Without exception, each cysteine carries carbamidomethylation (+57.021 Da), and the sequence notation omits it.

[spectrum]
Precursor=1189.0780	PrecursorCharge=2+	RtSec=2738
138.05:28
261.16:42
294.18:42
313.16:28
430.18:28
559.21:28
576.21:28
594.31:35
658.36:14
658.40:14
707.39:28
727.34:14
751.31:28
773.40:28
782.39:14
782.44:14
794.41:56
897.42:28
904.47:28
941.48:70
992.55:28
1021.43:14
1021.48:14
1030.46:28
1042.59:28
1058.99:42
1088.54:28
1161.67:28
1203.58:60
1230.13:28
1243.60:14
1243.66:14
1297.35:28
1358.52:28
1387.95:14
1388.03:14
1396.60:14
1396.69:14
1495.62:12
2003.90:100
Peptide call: LFLPTNMDNQDFFSLNWFK
Chance of being right: 0.90
Close rivals: nothing close
Mods: none; Chemical formula: C113H157N25O30S; Share of listed intensity explained: 46%; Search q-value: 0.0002; Species: Actinidia chinensis; Neutral mass: 2376.141 Da
Peak labels: 2003.90 [y16]; 941.48 [y7]; 1203.58 [y9]; 794.41 [y6]; 261.16 [b2]; 294.18 [y2]; 1058.99 [y17++]; 594.31 [y4]; 559.21 [internal PTNMD]; 707.39 [y5]; 1088.54 [y8]

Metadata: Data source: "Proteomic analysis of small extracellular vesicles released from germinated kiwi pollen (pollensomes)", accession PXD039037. The biological source of the sample is Actinidia chinensis. Extracellular vesicles (pollensomes) were isolated from the medium of kiwi pollen germinated in vitro and profiled by proteomics. The aim was to characterise the vesicle proteome and its markers such as ALIX homolog. Sample details: material: extracellular vesicles from pollen; treatment: germinated pollen; medium: germination medium (10% sucrose, boric acid, calcium nitrate). The digest was prepared with trypsin. Data were collected on TripleTOF 6600.